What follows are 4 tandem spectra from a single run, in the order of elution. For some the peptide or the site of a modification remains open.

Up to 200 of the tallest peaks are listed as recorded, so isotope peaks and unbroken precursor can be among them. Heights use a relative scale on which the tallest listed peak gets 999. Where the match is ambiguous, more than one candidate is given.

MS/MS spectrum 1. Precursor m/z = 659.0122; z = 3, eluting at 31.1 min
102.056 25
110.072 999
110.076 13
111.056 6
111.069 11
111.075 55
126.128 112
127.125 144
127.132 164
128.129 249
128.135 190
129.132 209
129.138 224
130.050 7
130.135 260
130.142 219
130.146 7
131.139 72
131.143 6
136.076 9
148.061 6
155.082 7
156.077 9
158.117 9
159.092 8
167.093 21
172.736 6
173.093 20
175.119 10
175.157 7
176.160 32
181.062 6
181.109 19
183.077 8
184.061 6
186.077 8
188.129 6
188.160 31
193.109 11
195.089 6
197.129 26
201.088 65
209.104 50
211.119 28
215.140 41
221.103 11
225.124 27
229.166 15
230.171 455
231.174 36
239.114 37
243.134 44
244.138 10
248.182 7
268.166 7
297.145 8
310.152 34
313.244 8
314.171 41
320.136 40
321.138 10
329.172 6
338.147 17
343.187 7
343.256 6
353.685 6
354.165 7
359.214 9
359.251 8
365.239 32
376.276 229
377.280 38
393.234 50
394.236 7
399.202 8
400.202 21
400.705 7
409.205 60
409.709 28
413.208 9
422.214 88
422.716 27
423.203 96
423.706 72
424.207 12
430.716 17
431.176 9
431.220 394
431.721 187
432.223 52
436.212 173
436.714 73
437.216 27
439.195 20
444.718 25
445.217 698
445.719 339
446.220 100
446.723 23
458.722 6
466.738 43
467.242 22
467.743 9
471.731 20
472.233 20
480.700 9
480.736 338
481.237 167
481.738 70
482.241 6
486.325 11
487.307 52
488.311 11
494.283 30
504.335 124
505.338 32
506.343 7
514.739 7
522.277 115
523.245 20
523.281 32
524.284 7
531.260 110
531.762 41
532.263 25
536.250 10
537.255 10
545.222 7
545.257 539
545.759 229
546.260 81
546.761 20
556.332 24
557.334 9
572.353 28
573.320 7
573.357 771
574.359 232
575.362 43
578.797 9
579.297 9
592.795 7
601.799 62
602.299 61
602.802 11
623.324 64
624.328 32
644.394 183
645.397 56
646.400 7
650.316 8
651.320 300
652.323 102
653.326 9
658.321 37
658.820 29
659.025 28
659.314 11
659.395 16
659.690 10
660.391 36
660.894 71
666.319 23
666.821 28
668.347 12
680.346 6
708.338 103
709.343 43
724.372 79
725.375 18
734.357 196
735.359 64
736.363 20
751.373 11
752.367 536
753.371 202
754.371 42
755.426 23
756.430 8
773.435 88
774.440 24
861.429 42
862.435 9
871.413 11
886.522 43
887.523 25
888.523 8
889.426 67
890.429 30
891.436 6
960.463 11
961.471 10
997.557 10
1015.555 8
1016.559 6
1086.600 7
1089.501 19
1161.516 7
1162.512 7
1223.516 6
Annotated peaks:
ion	m/z
imm. H	110.072
y3	573.357
b5^2+	445.217
b7^2+	545.257
b4	752.367
intact tag	230.171
b5^2+ 13C	445.719
b6^2+	480.736
b3	651.320
reporter ion	130.135
reporter ion	128.129
y3 13C	574.359
y1	376.276
b7^2+ 13C	545.759
reporter ion	129.138
reporter ion	130.142
reporter ion	129.132
b4 13C	753.371
b4-18	734.357
reporter ion	128.135
y4	644.394
b5-18^2+	436.212
b6^2+ 13C	481.237
reporter ion	127.132
reporter ion	127.125
y2	504.335
b2	522.277
reporter ion	126.128
b3 13C	652.323
b5^2+ 13C2	446.220
y5	773.435
b7^2+ 13C2	546.260
a4	724.372
b5-18^2+ 13C	436.714
reporter ion	131.139
b6^2+ 13C2	481.738
b5	889.426
int. AE	201.088
a3	623.324
b4-18 13C	735.359
b8^2+	601.799
b8^2+ 13C	602.299
y4 13C	645.397
y2-17	487.307
int. HA	209.104
b1	393.234
int. EL	243.134
y6	886.522
y3 13C2	575.362
b4 13C2	754.371
a5	861.429
int. AEL	314.171
int. EL-28	215.140
int. HAE-18	320.136
y1 13C	377.280
int. TH	239.114
intact tag 13C	231.174
int. THA	310.152
y2 13C	505.338
a1	365.239
a3 13C	624.328
b2 13C	523.281
b5 13C	890.429
a2	494.283
int. TH-28	211.119
b9^2+ 13C	666.821
b5-18^2+ 13C2	437.216
int. EL-18	225.124
imm. E	102.056
y6 13C	887.523
y3-17	556.332
y5 13C	774.440
b9^2+	666.319
b5^2+ 13C3	446.723
y5-18	755.426
b6-18^2+ 13C	472.233
b7^2+ 13C3	546.761
b6-18^2+	471.731
b4-18 13C2	736.363
int. AE-28	173.093
int. ETHA	439.195
b7	1089.501
int. HA-28	181.109
a4 13C	725.375
int. HAE	338.147
int. TH-18	221.103
b6	960.463
b5-18	871.413
y2-18	486.325
b8^2+ 13C2	602.802
y2-17 13C	488.311
b7-18^2+	536.250
b6 13C	961.471
int. HAE-18 13C	321.138
y7-18	997.557
int. EL 13C	244.138
imm. Y	136.076
a5 13C	862.435
y3-17 13C	557.334
b3 13C2	653.326
y5-18 13C	756.430
y7	1015.555
y6 13C2	888.523
int. AE-18	183.077
y1-17	359.251
b8-18^2+	592.795
y2 13C2	506.343
b1 13C	394.236
reporter ion	130.146
b2 13C2	524.284
y8	1086.600
y4 13C2	646.400
reporter ion	131.143
b5 13C2	891.436
b6^2+ 13C3	482.241
y7 13C	1016.559
Suggested sequence: [TMT6plex]-YEETHAELEAS[Dehydrated]QK[TMT6plex] (good, 90%)
Molecular formula: C81[13C]8H137N19[15N]2O29; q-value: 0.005; Precursor neutral mass: 1974.015 Da

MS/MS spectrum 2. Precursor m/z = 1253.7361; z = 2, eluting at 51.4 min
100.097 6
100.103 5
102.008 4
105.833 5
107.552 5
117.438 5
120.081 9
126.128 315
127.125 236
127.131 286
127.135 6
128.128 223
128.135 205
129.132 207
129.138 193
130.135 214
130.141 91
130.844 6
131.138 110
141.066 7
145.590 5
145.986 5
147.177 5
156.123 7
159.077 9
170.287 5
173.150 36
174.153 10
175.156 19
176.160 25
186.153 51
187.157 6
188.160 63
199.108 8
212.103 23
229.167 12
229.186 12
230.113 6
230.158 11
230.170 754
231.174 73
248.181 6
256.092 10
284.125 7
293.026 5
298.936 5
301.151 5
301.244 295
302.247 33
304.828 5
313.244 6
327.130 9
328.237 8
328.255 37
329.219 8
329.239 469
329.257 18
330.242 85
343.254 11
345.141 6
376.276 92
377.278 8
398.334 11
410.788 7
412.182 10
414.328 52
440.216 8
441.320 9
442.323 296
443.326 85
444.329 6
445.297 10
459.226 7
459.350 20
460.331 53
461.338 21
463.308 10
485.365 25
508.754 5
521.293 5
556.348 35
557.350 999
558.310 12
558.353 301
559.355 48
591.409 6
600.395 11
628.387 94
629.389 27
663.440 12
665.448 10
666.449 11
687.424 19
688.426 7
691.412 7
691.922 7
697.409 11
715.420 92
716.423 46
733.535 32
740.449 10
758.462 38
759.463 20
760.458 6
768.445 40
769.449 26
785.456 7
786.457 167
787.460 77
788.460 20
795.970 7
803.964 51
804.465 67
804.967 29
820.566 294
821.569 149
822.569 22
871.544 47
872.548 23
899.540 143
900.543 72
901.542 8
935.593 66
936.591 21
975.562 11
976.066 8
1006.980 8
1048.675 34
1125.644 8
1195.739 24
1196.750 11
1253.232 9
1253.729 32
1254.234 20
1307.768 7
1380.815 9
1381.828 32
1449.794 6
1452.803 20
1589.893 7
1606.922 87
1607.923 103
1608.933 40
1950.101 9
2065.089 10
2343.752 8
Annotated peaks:
ion	m/z
b3	557.350
intact tag	230.170
b1	329.239
reporter ion	126.128
b3 13C	558.353
b2	442.323
a1	301.244
y3	820.566
reporter ion	127.131
reporter ion	127.125
reporter ion	128.128
reporter ion	130.135
reporter ion	129.132
reporter ion	128.135
reporter ion	129.138
b6	786.457
y3 13C	821.569
b7	899.540
reporter ion	131.138
y10 13C	1607.923
b4	628.387
y1	376.276
b5	715.420
reporter ion	130.141
y10	1606.922
b1 13C	330.242
b2 13C	443.326
b6 13C	787.460
intact tag 13C	231.174
b7 13C	900.543
y10^2+ 13C	804.465
y4	935.593
a2	414.328
y10^2+	803.964
b3 13C2	559.355
a7	871.544
b5 13C	716.423
y10 13C2	1608.933
b6-18	768.445
a6	758.462
y5	1048.675
a1 13C	302.247
y2	733.535
parent^2+ 13C	1253.729
y8 13C	1381.828
y10^2+ 13C2	804.967
b4 13C	629.389
b6-18 13C	769.449
y6	1195.739
int. ASA-18	212.103
a7 13C	872.548
y3 13C2	822.569
y4 13C	936.591
b6 13C2	788.460
a6 13C	759.463
parent^2+ 13C2	1254.234
a5	687.424
b5-18	697.409
y6 13C	1196.750
a4	600.395
int. SK[TMT6plex]	445.297
int. PEGQ	412.182
y8	1380.815
int. AS	159.077
parent^2+	1253.232
imm. F	120.081
b9	1125.644
b7 13C2	901.542
y1 13C	377.278
a5 13C	688.426
int. PEG	284.125
int. AS-18	141.066
y10-17	1589.893
b2 13C2	444.329
int. N[Deamidated]ASA	345.141
int. ASA	230.113
reporter ion	127.135
Suggested sequence: [TMT6plex]-VLN[Deamidated]ASAIPEGQFIDSK[TMT6plex]K[TMT6plex] isolated at M+1 (good, 90%)
Molecular formula: C105[13C]12H192N23[15N]3O33; Precursor neutral mass: 2505.458 Da (M+1 peak)

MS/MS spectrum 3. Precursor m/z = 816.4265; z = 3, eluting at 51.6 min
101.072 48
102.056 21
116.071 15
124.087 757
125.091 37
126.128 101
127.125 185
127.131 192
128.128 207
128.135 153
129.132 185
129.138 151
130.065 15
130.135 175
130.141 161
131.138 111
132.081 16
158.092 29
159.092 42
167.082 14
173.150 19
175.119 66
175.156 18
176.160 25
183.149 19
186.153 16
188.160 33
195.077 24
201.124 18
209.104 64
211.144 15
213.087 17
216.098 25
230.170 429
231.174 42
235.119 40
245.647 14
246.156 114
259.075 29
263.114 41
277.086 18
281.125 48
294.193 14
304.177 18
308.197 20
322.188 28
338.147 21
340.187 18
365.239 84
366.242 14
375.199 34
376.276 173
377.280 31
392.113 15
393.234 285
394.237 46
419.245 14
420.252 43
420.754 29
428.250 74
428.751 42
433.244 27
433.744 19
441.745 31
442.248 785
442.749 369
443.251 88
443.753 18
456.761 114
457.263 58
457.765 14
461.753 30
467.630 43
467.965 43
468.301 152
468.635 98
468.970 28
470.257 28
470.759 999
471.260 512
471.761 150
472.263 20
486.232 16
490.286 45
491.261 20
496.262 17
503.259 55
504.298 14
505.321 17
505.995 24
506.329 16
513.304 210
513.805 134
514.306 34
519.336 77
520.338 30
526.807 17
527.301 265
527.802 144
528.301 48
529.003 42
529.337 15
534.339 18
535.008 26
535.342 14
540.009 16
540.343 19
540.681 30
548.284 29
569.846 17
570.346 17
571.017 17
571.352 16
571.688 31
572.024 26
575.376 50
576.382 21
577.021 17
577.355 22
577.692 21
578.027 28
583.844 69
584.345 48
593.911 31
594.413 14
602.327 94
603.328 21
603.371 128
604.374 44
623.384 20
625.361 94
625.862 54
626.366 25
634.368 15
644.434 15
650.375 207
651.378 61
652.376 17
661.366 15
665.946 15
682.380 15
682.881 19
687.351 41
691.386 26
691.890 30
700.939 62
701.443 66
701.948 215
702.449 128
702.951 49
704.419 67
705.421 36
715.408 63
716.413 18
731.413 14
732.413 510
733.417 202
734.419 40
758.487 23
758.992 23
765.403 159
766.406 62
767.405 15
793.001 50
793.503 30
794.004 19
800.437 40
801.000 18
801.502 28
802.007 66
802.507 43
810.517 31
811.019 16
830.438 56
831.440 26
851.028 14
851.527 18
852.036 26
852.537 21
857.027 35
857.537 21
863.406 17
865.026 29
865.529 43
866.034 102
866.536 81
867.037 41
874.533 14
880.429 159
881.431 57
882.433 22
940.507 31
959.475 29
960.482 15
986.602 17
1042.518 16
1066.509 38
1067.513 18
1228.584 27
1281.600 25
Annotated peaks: -
Suggested sequence: not identified
Precursor neutral mass: 2446.258 Da

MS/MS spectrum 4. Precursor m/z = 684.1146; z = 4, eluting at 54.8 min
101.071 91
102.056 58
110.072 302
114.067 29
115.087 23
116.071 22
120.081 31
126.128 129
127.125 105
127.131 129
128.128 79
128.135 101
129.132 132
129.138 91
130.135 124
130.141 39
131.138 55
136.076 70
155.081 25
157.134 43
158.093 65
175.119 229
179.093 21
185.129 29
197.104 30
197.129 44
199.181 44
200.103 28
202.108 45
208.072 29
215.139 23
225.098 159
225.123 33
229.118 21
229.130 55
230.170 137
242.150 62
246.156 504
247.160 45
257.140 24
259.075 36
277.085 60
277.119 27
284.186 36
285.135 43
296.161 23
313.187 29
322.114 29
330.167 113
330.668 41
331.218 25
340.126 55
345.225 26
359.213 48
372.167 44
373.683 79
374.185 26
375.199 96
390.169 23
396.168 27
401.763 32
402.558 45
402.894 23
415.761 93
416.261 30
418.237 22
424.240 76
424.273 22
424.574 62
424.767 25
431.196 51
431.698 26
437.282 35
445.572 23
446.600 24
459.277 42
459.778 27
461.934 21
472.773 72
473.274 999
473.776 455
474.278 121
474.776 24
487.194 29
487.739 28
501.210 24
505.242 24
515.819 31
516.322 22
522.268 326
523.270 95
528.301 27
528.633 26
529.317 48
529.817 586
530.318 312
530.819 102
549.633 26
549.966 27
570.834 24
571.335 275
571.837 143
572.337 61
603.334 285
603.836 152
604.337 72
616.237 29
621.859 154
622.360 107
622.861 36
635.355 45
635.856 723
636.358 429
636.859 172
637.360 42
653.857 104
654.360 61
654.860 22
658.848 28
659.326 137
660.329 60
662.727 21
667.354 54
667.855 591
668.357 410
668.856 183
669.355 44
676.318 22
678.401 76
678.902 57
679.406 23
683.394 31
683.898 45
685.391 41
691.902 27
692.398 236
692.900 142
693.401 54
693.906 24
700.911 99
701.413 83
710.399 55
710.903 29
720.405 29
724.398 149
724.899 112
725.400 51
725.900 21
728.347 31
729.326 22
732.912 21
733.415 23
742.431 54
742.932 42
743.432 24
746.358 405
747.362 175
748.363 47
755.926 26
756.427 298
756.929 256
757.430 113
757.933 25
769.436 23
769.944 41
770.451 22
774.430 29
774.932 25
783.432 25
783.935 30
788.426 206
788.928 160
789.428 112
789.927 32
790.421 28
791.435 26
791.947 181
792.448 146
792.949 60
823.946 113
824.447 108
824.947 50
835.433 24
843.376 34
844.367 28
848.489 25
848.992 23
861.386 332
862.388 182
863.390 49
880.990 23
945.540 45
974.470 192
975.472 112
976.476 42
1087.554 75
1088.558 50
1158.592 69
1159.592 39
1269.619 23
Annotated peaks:
ion	m/z
b4^2+	473.274
b7^2+	667.855
b5^2+	529.817
y2	246.156
b4^2+ 13C	473.776
b7^2+ 13C	668.357
y6	746.358
y7	861.386
y4	522.268
b5^2+ 13C	530.318
imm. H	110.072
b6^2+	603.334
y1	175.119
b9^2+	788.426
y8	974.470
b7^2+ 13C2	668.856
y7 13C	862.388
y6 13C	747.362
b9^2+ 13C	788.928
int. SH	225.098
b6^2+ 13C	603.836
b8^2+	724.398
y5	659.326
intact tag	230.170
reporter ion	129.132
reporter ion	126.128
reporter ion	127.131
reporter ion	130.135
b4^2+ 13C2	474.278
b10^2+	823.946
y5^2+	330.167
b9^2+ 13C2	789.428
y8 13C	975.472
b8^2+ 13C	724.899
b10^2+ 13C	824.447
reporter ion	127.125
b5^2+ 13C2	530.819
reporter ion	128.135
y3	375.199
y4 13C	523.270
b3^2+	415.761
reporter ion	129.138
imm. Q	101.071
y6^2+	373.683
reporter ion	128.128
y9	1087.554
b6^2+ 13C2	604.337
y10	1158.592
y1-17	158.093
int. LQ	242.150
int. M[Oxidation]E	277.085
y5 13C	660.329
imm. E	102.056
y2-17	229.130
reporter ion	131.138
int. DSH	340.126
b8^2+ 13C2	725.400
y7^2+	431.196
b10^2+ 13C2	824.947
y9 13C	1088.558
y7 13C2	863.390
b1	359.213
y6 13C2	748.363
b4	945.540
y2 13C	247.160
b7^2+ 13C3	669.355
int. SHF	372.167
int. HF	285.135
int. AL-28	157.134
y8 13C2	976.476
y5^2+ 13C	330.668
y10 13C	1159.592
reporter ion	130.141
int. M[Oxidation]E-18	259.075
y7-18	843.376
b9^2+ 13C3	789.927
imm. F	120.081
y6-18	728.347
b3^2+ 13C	416.261
int. SH-28	197.104
int. LQA	313.187
int. DSH-18	322.114
int. AL	185.129
int. DSHF	487.194
int. QA	200.103
y7-17	844.367
y8^2+	487.739
b7-18^2+	658.848
int. FE	277.119
y6^2+ 13C	374.185
y7^2+ 13C	431.698
a1	331.218
int. HF-28	257.140
int. SHFE	501.210
b4^2+ 13C3	474.776
y4-17	505.242
int. K[TMT6plex]DLM[Oxidation]	733.415
y11-17	1269.619
int. LM[Oxidation]E	390.169
y6-17	729.326
int. DL	229.118
b8^2+ 13C3	725.900
Suggested sequence: [TMT6plex]-Q[Deamidated]NK[TMT6plex]DLM[Oxidation]ELQALIDSHFEAR (good, 90%) / [TMT6plex]-QN[Deamidated]K[TMT6plex]DLM[Oxidation]ELQALIDSHFEAR (speculative, 10%)
Molecular formula: C113[13C]8H195N29[15N]2O38S; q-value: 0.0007; Precursor neutral mass: 2732.429 Da

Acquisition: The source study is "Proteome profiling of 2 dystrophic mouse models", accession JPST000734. Sample: Mus musculus. Cleaved with trypsin. Setup: Q Exactive, HCD.